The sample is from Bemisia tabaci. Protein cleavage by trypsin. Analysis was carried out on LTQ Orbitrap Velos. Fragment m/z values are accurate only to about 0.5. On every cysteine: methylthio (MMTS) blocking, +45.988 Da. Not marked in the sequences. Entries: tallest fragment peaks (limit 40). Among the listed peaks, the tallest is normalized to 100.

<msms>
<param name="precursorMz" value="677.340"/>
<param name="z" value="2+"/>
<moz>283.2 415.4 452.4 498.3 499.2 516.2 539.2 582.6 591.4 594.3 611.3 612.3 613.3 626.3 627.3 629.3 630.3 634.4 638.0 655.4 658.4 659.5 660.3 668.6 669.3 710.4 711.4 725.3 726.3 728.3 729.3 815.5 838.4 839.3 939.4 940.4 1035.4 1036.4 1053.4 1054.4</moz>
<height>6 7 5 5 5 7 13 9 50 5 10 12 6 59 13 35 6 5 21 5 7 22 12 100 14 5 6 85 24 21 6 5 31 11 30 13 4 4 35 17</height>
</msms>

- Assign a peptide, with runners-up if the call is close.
  GDKNTIVSSYNR (prob. 99%)

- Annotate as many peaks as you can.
  m/z 668.6: precursor-H2O++
m/z 725.3: y6
m/z 626.3: y5
m/z 591.4: y10++
m/z 1053.4: y9
m/z 629.3: b6
m/z 838.4: y7
m/z 939.4: y8
m/z 726.3: y6 isotope
m/z 728.3: b7
m/z 1054.4: y9 isotope
m/z 669.3: precursor-NH3++
m/z 627.3: y5 isotope
m/z 539.2: y4
m/z 940.4: y8 isotope
m/z 612.3: b6-NH3
m/z 839.3: y7 isotope
m/z 611.3: b6-H2O
m/z 516.2: b5
m/z 729.3: b7 isotope
m/z 613.3: b6-NH3 isotope
m/z 711.4: b7-NH3
m/z 630.3: b6 isotope
m/z 283.2: b3-H2O
m/z 710.4: b7-H2O
m/z 815.5: b8
m/z 499.2: b5-NH3
m/z 498.3: b5-H2O
m/z 1035.4: y9-H2O

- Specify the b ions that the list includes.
  b5, b6, b7 and b8.

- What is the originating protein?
  Aconitate hydratase, mitochondrial (BEMITA_LOCUS12753, A0A9P0AK03), residues 469 to 480 (shared; other genes: 1).

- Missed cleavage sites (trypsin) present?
  Yes: after K3 (1 in all).